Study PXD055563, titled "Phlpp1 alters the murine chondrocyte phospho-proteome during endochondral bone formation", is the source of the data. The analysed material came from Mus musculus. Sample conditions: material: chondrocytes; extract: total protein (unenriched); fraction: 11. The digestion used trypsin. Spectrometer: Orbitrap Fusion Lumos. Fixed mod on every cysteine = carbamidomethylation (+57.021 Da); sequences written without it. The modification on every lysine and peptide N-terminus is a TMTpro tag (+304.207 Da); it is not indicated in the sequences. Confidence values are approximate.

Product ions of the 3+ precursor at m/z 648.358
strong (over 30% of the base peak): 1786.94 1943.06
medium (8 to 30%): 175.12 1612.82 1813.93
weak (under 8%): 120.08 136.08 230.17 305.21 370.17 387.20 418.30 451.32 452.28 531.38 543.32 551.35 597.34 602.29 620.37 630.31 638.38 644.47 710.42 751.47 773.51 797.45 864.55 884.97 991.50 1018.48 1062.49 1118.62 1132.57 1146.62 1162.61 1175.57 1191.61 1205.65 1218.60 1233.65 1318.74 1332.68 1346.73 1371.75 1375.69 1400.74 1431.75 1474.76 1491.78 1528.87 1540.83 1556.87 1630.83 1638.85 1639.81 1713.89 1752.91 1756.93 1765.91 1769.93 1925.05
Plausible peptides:
1. FVSILMESIPLPDR, carrying a sodium ion in place of a proton (+21.982 Da) at an undetermined site (good, 90%)
Protein: Purine nucleoside phosphorylase (Pnp, P23492) | Protein positions: 274-287 | Neutral mass: 1942.052 Da
Explained peaks: precursor at 1943.06, y1 at 175.12, y5 at 597.34, y3-NH3 at 370.17, y7 at 797.45, a9 at 1318.74, b8 at 1233.65, b3 at 638.38, b4 at 751.47, y3 at 387.20, b7 at 1146.62, a8 at 1205.65, b9 at 1346.73, Imm-F at 120.08, b1 at 452.28, b5 at 864.55, b3-H2O at 620.37, b2 at 551.35, a7 at 1118.62, y9-NH3 at 1062.49, b11 at 1556.87, y13 at 1491.78, y10-NH3 at 1175.57, y12-NH3 at 1375.69, intact tag at 305.21, y6 at 710.42, a11 at 1528.87, y13-NH3 at 1474.76